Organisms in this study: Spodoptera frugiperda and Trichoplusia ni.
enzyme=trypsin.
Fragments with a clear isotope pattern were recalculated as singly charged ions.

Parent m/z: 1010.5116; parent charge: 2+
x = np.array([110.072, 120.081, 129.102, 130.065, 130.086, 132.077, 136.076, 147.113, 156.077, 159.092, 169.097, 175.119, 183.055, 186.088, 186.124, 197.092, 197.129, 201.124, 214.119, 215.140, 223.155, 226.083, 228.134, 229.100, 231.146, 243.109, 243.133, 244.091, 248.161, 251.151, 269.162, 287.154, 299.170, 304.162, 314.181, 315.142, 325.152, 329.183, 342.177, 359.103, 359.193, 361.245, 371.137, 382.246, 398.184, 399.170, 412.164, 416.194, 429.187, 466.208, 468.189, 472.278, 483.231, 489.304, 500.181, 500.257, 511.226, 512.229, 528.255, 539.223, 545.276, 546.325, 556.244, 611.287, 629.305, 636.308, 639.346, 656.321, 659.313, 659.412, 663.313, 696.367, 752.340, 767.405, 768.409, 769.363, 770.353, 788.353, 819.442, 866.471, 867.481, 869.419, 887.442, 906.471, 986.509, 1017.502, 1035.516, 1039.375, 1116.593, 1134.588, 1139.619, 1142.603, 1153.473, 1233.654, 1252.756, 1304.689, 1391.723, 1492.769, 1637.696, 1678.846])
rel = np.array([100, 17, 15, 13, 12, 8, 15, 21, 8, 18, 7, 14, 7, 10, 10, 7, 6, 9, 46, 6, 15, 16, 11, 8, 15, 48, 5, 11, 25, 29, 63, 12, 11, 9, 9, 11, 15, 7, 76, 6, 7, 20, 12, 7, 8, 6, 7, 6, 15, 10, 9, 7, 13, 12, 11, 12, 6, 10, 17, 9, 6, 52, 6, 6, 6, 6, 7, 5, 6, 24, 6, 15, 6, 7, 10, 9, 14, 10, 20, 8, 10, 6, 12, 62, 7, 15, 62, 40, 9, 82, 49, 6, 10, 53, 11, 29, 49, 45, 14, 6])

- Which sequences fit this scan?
  VNQWTSAVVESC[+57.0215]LGQLTK
Probability: 0.99
Other contenders: none

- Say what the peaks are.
  - 147.113: y1
- 248.161: y2
- 361.245: y3
- 489.304: y4
- 546.325: y5
- 659.412: y6
- 819.442: y7
- 906.471: y8
- 1035.516: y9
- 1134.588: y10
- 1233.654: y11
- 1304.689: y12
- 1391.723: y13
- 696.367: y13(2+)
- 1492.769: y14
- 1678.846: y15
- 214.119: b2
- 342.177: b3
- 528.255: b4
- 629.305: b5
- 129.102: y1-18
- 130.086: y1-17
- 472.278: y4-17
- 1017.502: y9-18
- 197.092: b2-17
- 325.152: b3-17
- 511.226: b4-17
- 769.363: b7-18
- 770.353: b7-17
- 869.419: b8-17
- 186.124: a2
- 314.181: a3
- 186.088: internal-GQ
- 197.129: internal-LT-18
- 215.140: internal-LT
- 243.109: internal-NQ
- 299.170: internal-LGQ
- 359.193: internal-TSAV
- 398.184: internal-QWT-18
- 416.194: internal-QWT
- 429.187: internal-NQW
- 159.092: immonium W